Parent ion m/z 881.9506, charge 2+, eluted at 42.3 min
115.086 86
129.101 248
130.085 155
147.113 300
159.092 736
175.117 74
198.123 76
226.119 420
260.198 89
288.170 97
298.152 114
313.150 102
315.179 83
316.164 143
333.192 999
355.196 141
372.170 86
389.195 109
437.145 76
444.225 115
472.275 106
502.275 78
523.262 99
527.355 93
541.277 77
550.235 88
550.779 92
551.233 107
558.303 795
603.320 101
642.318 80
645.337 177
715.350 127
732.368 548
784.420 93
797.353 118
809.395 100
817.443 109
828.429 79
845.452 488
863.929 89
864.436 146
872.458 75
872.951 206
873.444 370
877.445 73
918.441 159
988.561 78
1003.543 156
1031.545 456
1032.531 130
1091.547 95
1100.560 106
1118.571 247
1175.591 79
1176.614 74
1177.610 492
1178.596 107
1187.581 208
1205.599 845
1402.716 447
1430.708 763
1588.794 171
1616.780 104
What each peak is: 147.113 = y1 +K | 333.192 = y2 +W | 558.303 = y4 +PQ | 645.337 = y5 +S | 918.441 = y7 +WS | 389.195 = b3 +MTR | 502.275 = b4 +I | 603.320 = b5 +T | 732.368 = b6 +E | 845.452 = b7 +L | 1031.545 = b8 +W | 1118.571 = b9 +S | 1205.599 = b10 +S | 1430.708 = b12 +PQ | 1616.780 = b13 +W | 129.101 = y1-H2O | 130.085 = y1-NH3 | 315.179 = y2-H2O | 316.164 = y2-NH3 | 444.225 = y3-NH3 | 541.277 = y4-NH3 | 372.170 = b3-NH3 | 715.350 = b6-NH3 | 828.429 = b7-NH3 | 1100.560 = b9-H2O | 550.779 = b9-H2O++ | 1187.581 = b10-H2O | 1003.543 = a8 | 1402.716 = a12 | 1588.794 = a13 | 872.951 = precursor-H2O++ | 873.444 = precursor-NH3++ | 198.123 = internal PQ-CO | 226.119 = internal PQ | 313.150 = internal SPQ | 159.092 = Imm-W
Rank 1: MTRITELWSSPQWK (prob. 99%)
Precursor mass error: -0.3 ppm
Measured neutral mass: 1761.887 Da
Order taken from the database: M1-R3, P11-Q12

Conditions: Experimental condition: run type: standard. Fragmentation = HCD. No biological sample was used; the peptides were synthesised.